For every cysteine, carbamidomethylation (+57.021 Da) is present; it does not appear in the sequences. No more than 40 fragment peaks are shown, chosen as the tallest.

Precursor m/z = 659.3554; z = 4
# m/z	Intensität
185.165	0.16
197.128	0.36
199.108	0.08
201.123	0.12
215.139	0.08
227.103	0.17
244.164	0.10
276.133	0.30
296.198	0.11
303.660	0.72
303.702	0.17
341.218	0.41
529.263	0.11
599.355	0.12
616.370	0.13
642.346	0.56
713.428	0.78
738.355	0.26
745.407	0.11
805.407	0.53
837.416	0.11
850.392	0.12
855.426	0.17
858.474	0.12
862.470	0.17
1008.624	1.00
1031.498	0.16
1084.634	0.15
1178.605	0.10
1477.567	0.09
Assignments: 244.164 -> y2; 341.218 -> y3; 1084.634 -> y10; 599.355 -> y11++; 529.263 -> b5; 642.346 -> b6; 805.407 -> b7; 1031.498 -> b9; 858.474 -> y16-NH3++; 199.108 -> b4-NH3++
Peptide call: KGDIDIYPEFTGTITSSLLKNPPK (confidence 90%)
Modifications: none | Formula: C120H192N28O38 | Monoisotopic mass: 2633.3952 Da | Intensity explained: 31% | Bond coverage: 8 of 23 | Observed mass: 2633.392 Da

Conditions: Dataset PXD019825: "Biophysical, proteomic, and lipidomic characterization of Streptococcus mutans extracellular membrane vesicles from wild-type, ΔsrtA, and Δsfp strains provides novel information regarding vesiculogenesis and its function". Sampled organism(s): Streptococcus mutans serotype C. Protease: trypsin. Instrument for these spectra: Q Exactive HF.